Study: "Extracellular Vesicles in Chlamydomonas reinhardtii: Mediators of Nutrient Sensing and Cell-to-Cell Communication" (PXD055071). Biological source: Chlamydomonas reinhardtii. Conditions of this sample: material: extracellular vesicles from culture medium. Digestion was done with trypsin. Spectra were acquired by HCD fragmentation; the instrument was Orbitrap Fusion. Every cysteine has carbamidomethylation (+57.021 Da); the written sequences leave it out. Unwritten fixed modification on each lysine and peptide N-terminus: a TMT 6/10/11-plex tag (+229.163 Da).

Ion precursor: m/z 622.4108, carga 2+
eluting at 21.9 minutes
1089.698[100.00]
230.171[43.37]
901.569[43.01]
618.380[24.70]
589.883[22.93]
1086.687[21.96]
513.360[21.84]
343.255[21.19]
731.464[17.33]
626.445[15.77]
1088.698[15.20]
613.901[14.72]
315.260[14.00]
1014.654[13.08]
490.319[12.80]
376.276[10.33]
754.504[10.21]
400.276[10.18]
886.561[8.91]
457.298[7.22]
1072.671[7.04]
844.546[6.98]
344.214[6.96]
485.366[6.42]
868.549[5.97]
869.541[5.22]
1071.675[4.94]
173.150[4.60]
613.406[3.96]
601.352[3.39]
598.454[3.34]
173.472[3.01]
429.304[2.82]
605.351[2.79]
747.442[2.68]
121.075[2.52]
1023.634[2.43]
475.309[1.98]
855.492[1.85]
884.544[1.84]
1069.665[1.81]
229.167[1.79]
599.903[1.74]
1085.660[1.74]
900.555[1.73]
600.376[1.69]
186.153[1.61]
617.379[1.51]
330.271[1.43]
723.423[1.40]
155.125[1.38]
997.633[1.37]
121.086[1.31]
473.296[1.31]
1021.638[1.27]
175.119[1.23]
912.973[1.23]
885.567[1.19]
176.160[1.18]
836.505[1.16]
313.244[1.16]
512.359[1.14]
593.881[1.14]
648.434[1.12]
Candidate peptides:
1) IGLIQNK - secure
Precursor error: +0.4 ppm
Protein match: Beta-ureidopropionase (CHLRE_01g022650v5, A8HPY4)
Species: Chlamydomonas reinhardtii
Stretches of unproven order: none
Labelled peaks: whole tag (230.171) | y6 (901.569) | y3 (618.380) | b3 (513.360) | b1 (343.255) | y4 (731.464) | b4 (626.445) | p-NH3++ (613.901) | a1 (315.260) | y2 (490.319) | y1 (376.276) | b5 (754.504) | b2 (400.276) | y5 (844.546) | a3 (485.366) | b6 (868.549) | p-H2O++ (613.406) | y3-NH3 (601.352) | a4 (598.454) | y6-NH3 (884.544) | y2-NH3 (473.296)